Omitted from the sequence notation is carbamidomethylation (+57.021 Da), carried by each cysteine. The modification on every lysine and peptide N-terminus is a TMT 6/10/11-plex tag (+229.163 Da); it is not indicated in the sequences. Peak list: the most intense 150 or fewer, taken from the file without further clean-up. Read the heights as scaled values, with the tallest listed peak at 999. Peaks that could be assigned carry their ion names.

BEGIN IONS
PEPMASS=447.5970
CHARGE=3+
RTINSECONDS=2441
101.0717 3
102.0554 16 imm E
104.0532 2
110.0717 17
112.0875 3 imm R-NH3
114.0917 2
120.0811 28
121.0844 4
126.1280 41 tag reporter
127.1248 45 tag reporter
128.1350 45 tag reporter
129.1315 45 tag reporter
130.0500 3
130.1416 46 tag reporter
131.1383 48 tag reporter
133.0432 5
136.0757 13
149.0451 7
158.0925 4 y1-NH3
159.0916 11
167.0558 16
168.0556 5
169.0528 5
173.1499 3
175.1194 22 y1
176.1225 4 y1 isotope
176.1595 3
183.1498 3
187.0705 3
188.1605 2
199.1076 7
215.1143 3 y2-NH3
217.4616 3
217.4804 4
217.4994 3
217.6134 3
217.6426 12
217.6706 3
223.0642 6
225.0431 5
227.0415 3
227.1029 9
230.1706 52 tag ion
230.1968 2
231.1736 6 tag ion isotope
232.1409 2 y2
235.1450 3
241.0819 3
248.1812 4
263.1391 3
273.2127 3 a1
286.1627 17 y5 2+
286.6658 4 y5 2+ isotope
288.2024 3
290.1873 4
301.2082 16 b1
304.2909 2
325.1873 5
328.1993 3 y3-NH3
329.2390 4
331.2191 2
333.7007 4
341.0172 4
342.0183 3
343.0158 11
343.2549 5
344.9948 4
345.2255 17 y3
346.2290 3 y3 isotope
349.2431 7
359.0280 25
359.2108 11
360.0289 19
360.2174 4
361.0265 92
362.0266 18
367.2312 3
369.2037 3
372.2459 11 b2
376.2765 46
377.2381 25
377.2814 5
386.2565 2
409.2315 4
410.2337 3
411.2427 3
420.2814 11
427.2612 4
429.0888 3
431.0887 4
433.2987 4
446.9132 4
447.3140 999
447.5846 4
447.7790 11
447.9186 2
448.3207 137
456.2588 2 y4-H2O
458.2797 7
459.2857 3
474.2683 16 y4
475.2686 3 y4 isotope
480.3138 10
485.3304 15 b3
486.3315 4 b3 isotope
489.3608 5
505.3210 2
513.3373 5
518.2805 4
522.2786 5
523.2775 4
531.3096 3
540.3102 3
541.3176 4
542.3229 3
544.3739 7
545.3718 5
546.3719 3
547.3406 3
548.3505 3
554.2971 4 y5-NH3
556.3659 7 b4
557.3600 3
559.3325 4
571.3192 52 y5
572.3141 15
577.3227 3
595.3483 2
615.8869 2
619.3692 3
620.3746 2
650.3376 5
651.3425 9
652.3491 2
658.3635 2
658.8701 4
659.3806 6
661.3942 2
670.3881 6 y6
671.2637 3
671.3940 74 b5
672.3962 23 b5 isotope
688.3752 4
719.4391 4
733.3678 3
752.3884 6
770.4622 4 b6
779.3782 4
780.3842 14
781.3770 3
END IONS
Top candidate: AALADVPELGR, 99%
Modifications: only the fixed ones | Elemental formula: C56[13C]4H102N15[15N]O18 | Calculated monoisotopic mass: 1339.7663 Da | Precursor error: +2.2 ppm | Cleavages seen: 10 of 10 | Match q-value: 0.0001 | Taxon: Rattus norvegicus | Measured neutral mass: 1339.769 Da | Stretches of unproven order: none

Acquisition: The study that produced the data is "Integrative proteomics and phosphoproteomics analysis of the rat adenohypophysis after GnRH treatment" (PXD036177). Organism of origin: Rattus norvegicus. Experimental condition: material: adenohypophysis; multiplexed conditions: negative control and GnRH (gonadorelin) treated. Peptides were produced with trypsin as the protease. Instrument: Q Exactive HF, HCD.